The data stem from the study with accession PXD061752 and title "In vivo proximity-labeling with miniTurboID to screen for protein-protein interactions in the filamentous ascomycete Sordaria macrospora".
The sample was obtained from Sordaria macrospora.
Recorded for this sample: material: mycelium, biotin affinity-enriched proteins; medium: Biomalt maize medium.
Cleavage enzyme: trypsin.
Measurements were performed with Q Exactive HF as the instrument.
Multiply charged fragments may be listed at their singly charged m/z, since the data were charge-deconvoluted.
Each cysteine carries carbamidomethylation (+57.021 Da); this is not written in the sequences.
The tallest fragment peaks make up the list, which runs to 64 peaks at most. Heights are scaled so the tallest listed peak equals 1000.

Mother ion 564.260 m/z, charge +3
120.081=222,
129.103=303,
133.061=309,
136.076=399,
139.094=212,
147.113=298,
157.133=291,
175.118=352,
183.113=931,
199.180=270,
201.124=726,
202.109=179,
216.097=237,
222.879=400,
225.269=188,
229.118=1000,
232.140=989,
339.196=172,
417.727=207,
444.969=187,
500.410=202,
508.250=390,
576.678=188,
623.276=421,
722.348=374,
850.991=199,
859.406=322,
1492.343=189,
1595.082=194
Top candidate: IDTGTNTEHVDFEGR
Certainty: very strong
Chemical formula: C70H107N21O28 | Share of listed intensity explained: 49% | Cleavages seen: 7 of 14 | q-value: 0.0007 | Protein: Uncharacterized protein (SMACR_01351, A0A8S8ZR45) | Position in protein: 189-203 | Residues the ladder does not order: I1-D2, T3-E8, F12-E13
Peak identities:
  229.118 b(2)
  232.140 y(2)
  201.124 a(2)
  623.276 y(5)
  508.250 y(4)
  722.348 y(6)
  175.118 y(1)
  859.406 y(7)
  216.097 internal TN
  120.081 F immonium